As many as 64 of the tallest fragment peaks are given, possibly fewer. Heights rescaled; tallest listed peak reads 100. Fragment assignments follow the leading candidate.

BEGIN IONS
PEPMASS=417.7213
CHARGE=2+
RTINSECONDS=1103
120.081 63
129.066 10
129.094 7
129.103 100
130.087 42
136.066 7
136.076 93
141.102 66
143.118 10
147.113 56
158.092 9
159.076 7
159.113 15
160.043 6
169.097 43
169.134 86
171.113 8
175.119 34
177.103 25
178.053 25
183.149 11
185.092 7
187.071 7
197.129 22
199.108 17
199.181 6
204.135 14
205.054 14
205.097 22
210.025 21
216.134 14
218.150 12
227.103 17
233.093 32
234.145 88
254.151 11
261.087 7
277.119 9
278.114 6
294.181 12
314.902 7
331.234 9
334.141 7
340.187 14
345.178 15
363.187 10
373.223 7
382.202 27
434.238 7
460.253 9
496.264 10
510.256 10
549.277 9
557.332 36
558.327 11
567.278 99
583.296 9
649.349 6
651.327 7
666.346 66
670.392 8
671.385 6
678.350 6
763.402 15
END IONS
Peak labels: 147.11 -> y1+ +K, 234.15 -> y2+ +S, 363.19 -> y3+ +E, 510.26 -> y4+ +F, 567.28 -> y5+ +G, 666.35 -> y6+ +V, 763.40 -> y7+ +P, 382.20 -> y7++, 169.10 -> b2+ +AP, 129.10 -> y1-H2O+, 130.09 -> y1-NH3+, 216.13 -> y2-H2O+, 345.18 -> y3-H2O+, 141.10 -> a2+, 169.13 -> internal PV-CO, 177.10 -> internal GF-CO, 197.13 -> internal PV, 205.10 -> internal GF, 254.15 -> internal PVG, 277.12 -> internal FE, 334.14 -> internal GFE, 120.08 -> immonium F
Candidate sequences: {"APVGFESK": 0.99}
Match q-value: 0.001; Observed mass: 833.428 Da; Order taken from the database: none

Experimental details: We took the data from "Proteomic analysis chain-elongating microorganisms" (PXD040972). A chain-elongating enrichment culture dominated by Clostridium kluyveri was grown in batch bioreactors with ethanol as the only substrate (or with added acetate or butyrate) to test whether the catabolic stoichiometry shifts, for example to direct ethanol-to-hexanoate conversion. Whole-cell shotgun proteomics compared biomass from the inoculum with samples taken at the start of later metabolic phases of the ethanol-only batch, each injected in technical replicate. Proteins were proteolysed with trypsin. Peptides were fragmented with HCD and the spectra were recorded on Q Exactive.